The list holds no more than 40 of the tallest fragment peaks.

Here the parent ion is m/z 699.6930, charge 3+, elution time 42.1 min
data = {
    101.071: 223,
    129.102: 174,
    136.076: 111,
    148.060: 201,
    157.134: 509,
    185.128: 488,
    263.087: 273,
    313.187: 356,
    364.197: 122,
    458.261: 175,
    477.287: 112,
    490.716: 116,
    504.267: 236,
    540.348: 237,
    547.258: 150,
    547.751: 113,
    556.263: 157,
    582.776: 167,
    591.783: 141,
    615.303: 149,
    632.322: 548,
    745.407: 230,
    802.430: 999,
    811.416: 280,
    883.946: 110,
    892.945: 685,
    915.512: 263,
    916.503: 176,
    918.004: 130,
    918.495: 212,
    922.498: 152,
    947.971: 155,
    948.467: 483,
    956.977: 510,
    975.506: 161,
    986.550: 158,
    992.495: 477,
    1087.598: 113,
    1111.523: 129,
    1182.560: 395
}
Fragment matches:
  148.060 y1 +E
  263.087 y2 +D
  504.267 y4 +KI
  632.322 y5 +Q
  745.407 y6 +L
  802.430 y7 +G
  915.512 y8 +L
  458.261 y8++
  986.550 y9 +A
  1087.598 y10 +T
  811.416 y14++
  892.945 y15++ +Y
  956.977 y16++ +Q
  992.495 y17++ +A
  185.128 b2 +LA
  313.187 b3 +Q
  1111.523 b9
  556.263 b9++
  1182.560 b10 +A
  591.783 b10++
  918.004 b16++
  975.506 b17++ +D
  615.303 y5-NH3
  883.946 y15-H2O++
  947.971 y16-H2O++
  948.467 y16-NH3++
  547.258 b9-H2O++
  547.751 b9-NH3++
  582.776 b10-H2O++
  157.134 a2
  101.071 imm. Q
  136.076 imm. Y
Rank 1: LAQYYSHFTALGLQKIDE
Confidence in the match: very strong, 99%
Alternatives: none in contention
Formula: C97H145N23O29 | Precursor mass error: -0.3 ppm | Share of listed intensity explained: 88% | Observed mass: 2096.057 Da

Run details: Experimental condition: run type: standard. The experiment used HCD for fragmentation. Sample: chemically synthesised peptides.